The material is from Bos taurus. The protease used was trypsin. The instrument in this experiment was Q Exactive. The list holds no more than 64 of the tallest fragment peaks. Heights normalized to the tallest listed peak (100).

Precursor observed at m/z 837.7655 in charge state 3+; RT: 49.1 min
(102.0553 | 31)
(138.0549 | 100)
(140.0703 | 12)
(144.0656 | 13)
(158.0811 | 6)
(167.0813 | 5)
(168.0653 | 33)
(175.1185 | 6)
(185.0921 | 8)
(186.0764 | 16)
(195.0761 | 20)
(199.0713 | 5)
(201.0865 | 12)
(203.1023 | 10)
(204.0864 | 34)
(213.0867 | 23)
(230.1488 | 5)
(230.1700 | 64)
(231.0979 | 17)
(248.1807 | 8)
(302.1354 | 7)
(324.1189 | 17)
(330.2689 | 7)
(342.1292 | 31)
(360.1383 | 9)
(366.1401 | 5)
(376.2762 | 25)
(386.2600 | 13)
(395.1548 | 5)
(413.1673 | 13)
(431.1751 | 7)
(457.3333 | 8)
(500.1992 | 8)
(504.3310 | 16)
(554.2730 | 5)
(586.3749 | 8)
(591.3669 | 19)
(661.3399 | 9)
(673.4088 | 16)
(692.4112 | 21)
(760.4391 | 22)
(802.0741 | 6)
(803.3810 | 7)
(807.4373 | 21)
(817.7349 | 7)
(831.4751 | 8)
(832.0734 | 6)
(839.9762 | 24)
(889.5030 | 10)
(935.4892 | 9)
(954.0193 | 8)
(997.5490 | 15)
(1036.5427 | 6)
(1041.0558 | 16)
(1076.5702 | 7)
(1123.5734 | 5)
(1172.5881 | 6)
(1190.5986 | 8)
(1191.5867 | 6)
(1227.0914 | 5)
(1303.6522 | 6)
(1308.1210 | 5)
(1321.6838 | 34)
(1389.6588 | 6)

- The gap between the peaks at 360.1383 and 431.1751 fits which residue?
  The spacing of 71.0368 matches alanine (A), whose residue mass is 71.0371.

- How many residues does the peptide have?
  19 amino acid residues.

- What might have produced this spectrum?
  ETEASSEVK(tmt)PTSTQDTSQK(tmt) 0.99

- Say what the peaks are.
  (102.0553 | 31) [a1]
(138.0549 | 100) [n/a]
(140.0703 | 12) [n/a]
(144.0656 | 13) [n/a]
(158.0811 | 6) [n/a]
(167.0813 | 5) [n/a]
(168.0653 | 33) [n/a]
(175.1185 | 6) [n/a]
(185.0921 | 8) [n/a]
(186.0764 | 16) [n/a]
(195.0761 | 20) [n/a]
(199.0713 | 5) [n/a]
(201.0865 | 12) [internal-EA]
(203.1023 | 10) [a2]
(204.0864 | 34) [n/a]
(213.0867 | 23) [b2-H2O]
(230.1488 | 5) [n/a]
(230.1700 | 64) [whole tag]
(231.0979 | 17) [b2]
(248.1807 | 8) [n/a]
(302.1354 | 7) [internal-TEA]
(324.1189 | 17) [n/a]
(330.2689 | 7) [n/a]
(342.1292 | 31) [b3-H2O]
(360.1383 | 9) [b3]
(366.1401 | 5) [n/a]
(376.2762 | 25) [y1]
(386.2600 | 13) [n/a]
(395.1548 | 5) [n/a]
(413.1673 | 13) [b4-H2O]
(431.1751 | 7) [b4]
(457.3333 | 8) [internal-VK(tmt)]
(500.1992 | 8) [b5-H2O]
(504.3310 | 16) [y2]
(554.2730 | 5) [n/a]
(586.3749 | 8) [internal-EVK(tmt)]
(591.3669 | 19) [y3]
(661.3399 | 9) [y10^2]
(673.4088 | 16) [internal-SEVK(tmt)]
(692.4112 | 21) [y4]
(760.4391 | 22) [n/a]
(802.0741 | 6) [n/a]
(803.3810 | 7) [n/a]
(807.4373 | 21) [y5]
(817.7349 | 7) [n/a]
(831.4751 | 8) [n/a]
(832.0734 | 6) [n/a]
(839.9762 | 24) [y11^2]
(889.5030 | 10) [y12^2]
(935.4892 | 9) [y6]
(954.0193 | 8) [y13^2]
(997.5490 | 15) [y14^2]
(1036.5427 | 6) [y7]
(1041.0558 | 16) [y15^2]
(1076.5702 | 7) [y16^2]
(1123.5734 | 5) [y8]
(1172.5881 | 6) [b9-H2O]
(1190.5986 | 8) [b9]
(1191.5867 | 6) [n/a]
(1227.0914 | 5) [n/a]
(1303.6522 | 6) [y10-H2O]
(1308.1210 | 5) [n/a]
(1321.6838 | 34) [y10]
(1389.6588 | 6) [n/a]

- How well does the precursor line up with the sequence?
  The mass error is -0.3 ppm, as the calculated m/z is 837.7657.

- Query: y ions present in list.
  y1, y2, y3, y4, y5, y6, y7, y8, y10, y11, y12, y13, y14, y15 and y16.